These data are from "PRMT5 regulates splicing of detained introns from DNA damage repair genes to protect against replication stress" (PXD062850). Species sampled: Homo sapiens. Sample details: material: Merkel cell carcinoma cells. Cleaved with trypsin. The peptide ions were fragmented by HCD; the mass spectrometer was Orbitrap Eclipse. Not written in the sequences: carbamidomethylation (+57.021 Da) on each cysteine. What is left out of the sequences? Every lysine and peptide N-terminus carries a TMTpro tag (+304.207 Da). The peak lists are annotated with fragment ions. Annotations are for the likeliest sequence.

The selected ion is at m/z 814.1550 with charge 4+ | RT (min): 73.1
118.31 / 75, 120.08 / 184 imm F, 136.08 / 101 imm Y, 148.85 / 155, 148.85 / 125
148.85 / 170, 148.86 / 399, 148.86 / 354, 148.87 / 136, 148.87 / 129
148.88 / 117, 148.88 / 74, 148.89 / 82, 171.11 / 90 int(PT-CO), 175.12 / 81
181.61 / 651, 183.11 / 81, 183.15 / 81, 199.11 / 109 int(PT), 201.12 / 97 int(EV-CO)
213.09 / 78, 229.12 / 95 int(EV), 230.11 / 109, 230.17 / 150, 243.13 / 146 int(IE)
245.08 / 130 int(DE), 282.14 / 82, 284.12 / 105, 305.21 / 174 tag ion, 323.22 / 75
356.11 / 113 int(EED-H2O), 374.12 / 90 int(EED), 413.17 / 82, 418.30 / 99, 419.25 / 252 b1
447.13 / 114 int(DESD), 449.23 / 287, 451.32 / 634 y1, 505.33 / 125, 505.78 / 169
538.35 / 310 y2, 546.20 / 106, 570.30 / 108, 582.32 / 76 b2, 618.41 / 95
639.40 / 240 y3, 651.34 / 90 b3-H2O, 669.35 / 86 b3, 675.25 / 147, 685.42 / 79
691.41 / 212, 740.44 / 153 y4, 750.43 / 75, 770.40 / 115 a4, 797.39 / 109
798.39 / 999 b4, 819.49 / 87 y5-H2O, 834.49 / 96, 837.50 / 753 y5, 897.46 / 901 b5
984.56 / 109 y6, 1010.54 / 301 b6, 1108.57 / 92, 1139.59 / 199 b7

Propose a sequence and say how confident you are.
NYSEVIEVDESDVEEDIFPTTSK, very strong, 99%

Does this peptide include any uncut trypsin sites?
None present.

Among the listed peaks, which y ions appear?
y1, y2, y3, y4, y5 and y6.